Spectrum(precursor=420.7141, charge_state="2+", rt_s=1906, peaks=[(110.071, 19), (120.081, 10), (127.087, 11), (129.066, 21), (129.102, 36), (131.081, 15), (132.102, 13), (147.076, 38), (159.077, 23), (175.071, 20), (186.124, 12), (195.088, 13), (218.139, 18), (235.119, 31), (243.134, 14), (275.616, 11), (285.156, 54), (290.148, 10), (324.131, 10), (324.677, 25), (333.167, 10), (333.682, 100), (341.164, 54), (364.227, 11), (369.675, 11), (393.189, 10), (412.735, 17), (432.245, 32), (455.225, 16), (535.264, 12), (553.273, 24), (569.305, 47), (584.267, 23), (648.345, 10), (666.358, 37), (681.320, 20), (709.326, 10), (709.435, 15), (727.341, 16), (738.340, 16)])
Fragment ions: y1+ 132.102, y4+ 432.245, y5+ 569.305, y5++ 285.156, y6+ 666.358, y6++ 333.682, b2+ 175.071, b7+ 709.326, y6-H2O+ 648.345, y6-H2O++ 324.677, a2+ 147.076, internal GK 186.124, internal HG 195.088, internal PH 235.119, internal PHGKD 535.264, imm H 110.071
Call: SSPHGKDL - 99%
Formula: C35H57N11O13
Mass error: -0.1 ppm
Share of listed intensity explained: 53%
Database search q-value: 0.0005
Protein match: Serotransferrin (TF, P02787)
Species: Homo sapiens
Measured neutral mass: 839.414 Da

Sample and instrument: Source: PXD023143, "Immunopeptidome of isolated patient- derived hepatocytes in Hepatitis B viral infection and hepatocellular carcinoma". Sample origin: Homo sapiens. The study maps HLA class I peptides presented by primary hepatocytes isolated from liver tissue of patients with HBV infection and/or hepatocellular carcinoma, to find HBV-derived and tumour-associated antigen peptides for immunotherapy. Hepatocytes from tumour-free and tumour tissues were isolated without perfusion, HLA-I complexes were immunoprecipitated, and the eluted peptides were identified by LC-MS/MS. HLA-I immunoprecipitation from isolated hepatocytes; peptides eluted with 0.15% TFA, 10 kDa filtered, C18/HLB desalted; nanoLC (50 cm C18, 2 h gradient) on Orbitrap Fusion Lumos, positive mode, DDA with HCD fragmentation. Sample details: extract: HLA-I bound peptides (immunoprecipitation). No protease step here; the peptides were measured undigested. Which instrument and fragmentation? Orbitrap Fusion Lumos and HCD.